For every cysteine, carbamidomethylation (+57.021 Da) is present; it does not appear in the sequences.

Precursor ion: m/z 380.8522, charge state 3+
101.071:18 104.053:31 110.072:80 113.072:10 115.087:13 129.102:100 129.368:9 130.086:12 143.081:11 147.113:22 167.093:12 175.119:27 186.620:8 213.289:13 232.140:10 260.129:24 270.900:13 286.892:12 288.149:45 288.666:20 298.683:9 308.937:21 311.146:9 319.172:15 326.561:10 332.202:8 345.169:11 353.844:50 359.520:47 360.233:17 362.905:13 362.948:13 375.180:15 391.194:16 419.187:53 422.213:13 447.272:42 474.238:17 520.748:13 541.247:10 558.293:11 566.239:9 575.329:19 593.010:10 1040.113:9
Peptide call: RMMM[+15.9949]QSGRK
ID confidence: 0.95
Mods: oxidation on M4; Elemental formula: C43H81N17O13S3; Error: -1.2 ppm; Matched intensity: 47%; Backbone bonds with an ion: 6 of 8; Order not fixed by the main ion series: R1-M2, G7-R8
Fragment matches: y1-H2O 129.102; b3 419.187; precursor-CH4SO+++ 359.520; b2 288.149; y4 447.272; M immonium 104.053; y1 147.113; y5 575.329; Q immonium 101.071; y3 360.233; a3 391.194; precursor-NH3+++ 375.180; y1-NH3 130.086; y5-NH3 558.293

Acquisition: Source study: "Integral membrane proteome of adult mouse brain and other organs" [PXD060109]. The biological material was derived from Mus musculus. Experimental condition: genotype: wild type; material: skeletal muscle; extract: integral membrane fraction (carbonate-extracted); time: adult. The proteins had been digested by trypsin.